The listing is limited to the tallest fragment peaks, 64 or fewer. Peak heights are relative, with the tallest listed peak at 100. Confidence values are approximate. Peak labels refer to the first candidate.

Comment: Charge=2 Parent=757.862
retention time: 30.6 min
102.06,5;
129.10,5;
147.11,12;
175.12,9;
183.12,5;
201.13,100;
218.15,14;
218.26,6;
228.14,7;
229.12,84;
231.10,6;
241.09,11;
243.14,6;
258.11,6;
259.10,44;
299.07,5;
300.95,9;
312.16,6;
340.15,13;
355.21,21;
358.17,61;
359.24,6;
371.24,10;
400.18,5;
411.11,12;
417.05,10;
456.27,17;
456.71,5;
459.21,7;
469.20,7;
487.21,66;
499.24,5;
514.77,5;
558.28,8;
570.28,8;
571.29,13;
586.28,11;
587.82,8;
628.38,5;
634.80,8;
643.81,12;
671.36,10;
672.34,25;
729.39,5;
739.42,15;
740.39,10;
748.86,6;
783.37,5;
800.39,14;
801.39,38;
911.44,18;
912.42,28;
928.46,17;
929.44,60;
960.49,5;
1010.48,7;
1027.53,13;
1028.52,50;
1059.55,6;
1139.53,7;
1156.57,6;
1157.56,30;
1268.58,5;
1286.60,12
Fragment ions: y1 (147.11) | y2 (218.15) | y3 (355.21) | y4 (456.27) | y5 (571.29) | y6 (672.34) | y7 (801.39) | y8 (929.44) | y9 (1028.52) | y9^2+ (514.77) | y10 (1157.56) | y11 (1286.60) | y11^2+ (643.81) | b2 (229.12) | b3 (358.17) | b4 (487.21) | b5 (586.28) | y1-H2O (129.10) | y8-H2O (911.44) | y8-NH3 (912.42) | y8-NH3^2+ (456.71) | y11-H2O^2+ (634.80) | b3-H2O (340.15) | b4-H2O (469.20) | a2 (201.13) | a4 (459.21) | a5 (558.28) | precursor-H2O^2+ (748.86) | int(VQ) (228.14) | int(ET) (231.10) | int(EE-H2O) (241.09) | int(LE) (243.14) | int(QE) (258.11) | int(EE) (259.10) | E immonium (102.06)
Top candidate: DLEEVQETN(+0.98)THAK, 0.99
Backbone bonds with an ion: 11 of 12; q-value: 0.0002; Order not shown by the fragments: D1-L2

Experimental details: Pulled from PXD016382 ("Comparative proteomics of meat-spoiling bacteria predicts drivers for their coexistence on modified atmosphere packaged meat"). Cells lysed in 8 M urea by bead beating, reduced (DTT), alkylated (chloroacetamide), trypsin digested, desalted; nanoLC C18 50 min gradient on Q Exactive HF-X, DDA, HCD, positive mode, label-free quantification. Sample conditions: material: bacterial cells; medium: meat simulation medium; time: exponential growth phase. The enzyme used for digestion was trypsin. Note that the data were acquired on Q Exactive HF-X with HCD fragmentation.